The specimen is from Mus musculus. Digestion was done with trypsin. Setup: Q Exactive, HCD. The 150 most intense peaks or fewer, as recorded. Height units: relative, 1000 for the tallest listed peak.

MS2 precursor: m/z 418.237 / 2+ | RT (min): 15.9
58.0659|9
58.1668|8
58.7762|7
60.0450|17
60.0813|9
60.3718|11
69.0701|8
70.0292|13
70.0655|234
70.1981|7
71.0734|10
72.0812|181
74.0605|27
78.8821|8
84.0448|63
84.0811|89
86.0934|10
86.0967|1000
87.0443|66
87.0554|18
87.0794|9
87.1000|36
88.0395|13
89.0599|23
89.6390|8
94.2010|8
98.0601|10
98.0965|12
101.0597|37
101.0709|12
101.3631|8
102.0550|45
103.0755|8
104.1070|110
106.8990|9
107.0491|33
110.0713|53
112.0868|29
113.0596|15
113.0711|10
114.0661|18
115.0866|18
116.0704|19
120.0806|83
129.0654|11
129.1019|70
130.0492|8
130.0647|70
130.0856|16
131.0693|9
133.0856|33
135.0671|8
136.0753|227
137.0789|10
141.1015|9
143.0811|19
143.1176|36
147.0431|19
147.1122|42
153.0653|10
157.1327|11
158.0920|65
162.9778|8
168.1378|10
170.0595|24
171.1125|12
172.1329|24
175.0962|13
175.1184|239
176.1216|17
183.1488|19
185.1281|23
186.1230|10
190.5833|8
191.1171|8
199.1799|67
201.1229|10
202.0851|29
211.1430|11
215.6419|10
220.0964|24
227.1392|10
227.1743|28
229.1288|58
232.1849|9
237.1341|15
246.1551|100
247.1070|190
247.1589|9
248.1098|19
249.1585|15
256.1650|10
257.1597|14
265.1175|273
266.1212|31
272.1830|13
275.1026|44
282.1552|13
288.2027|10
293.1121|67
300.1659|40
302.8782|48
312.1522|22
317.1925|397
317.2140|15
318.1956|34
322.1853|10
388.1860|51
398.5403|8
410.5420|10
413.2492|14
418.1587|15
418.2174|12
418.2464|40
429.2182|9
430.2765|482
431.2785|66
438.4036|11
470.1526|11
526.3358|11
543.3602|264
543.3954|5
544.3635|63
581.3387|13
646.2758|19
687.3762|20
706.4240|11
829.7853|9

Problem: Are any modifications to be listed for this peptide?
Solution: No reportable modification.

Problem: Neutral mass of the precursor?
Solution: By the relation M = (m/z − 1.00728) × 2, M is 834.459 Da.

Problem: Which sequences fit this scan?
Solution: EYLLAAR
Reliability: 0.99
Other possibilities: none in contention

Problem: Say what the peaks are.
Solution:
175.1184  y1
246.1551  y2
317.1925  y3
430.2765  y4
215.6419  y4^2+
543.3602  y5
272.1830  y5^2+
706.4240  y6
293.1121  b2
158.0920  y1-NH3
229.1288  y2-NH3
300.1659  y3-NH3
413.2492  y4-NH3
526.3358  y5-NH3
275.1026  b2-H2O
388.1860  b3-H2O
102.0550  a1
265.1175  a2
115.0866  internal AA-CO
143.0811  internal AA
157.1327  internal LA-CO
185.1281  internal LA
199.1799  internal LL-CO
227.1743  internal LL
256.1650  internal LAA
84.0448  immonium E-H2O
86.0967  immonium L/I
112.0868  immonium R-NH3
136.0753  immonium Y
137.0789  immonium Y 13C
176.1216  y1 13C
247.1589  y2 13C
266.1212  a2 13C
318.1956  y3 13C
431.2785  y4 13C
544.3635  y5 13C

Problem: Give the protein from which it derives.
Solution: ADAMTS-like 5 (Adamtsl5, D3Z689), residues 439 to 445.

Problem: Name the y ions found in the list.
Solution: y1, y2, y3, y4, y5 and y6.

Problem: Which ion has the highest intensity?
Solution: For m/z 86.0967, the assignment is immonium L/I: the immonium ion of leucine or isoleucine.